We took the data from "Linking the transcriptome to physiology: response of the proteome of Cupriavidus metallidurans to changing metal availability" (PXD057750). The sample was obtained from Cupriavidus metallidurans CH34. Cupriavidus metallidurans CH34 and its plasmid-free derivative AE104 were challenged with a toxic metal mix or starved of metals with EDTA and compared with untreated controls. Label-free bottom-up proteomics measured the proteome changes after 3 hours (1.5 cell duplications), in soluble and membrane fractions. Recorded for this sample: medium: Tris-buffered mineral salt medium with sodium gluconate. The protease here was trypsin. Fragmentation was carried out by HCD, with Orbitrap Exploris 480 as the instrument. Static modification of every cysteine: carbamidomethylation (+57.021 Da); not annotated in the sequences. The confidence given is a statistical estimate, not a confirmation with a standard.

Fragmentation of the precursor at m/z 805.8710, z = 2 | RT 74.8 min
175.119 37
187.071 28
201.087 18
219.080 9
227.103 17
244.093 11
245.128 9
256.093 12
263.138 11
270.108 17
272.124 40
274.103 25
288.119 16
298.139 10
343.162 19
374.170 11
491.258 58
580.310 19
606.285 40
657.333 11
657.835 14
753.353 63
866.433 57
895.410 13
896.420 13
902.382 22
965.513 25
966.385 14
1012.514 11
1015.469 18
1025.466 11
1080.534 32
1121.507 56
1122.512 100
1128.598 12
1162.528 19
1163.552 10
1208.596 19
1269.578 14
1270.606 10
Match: AAEAFPEAEDIYER
Reliability: strong
Molecular formula: C71H103N17O26; Calculated monoisotopic mass: 1609.7260 Da; Error: +0.9 ppm; Explained intensity: 21%; Bonds covered: 6 of 13; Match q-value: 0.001; Observed mass: 1609.727 Da
Fragment matches: y1 175.12 | b3 272.12 | b4 343.16 | y4 580.31 | y7 895.41 | y7 13C 896.42 | y9 1121.51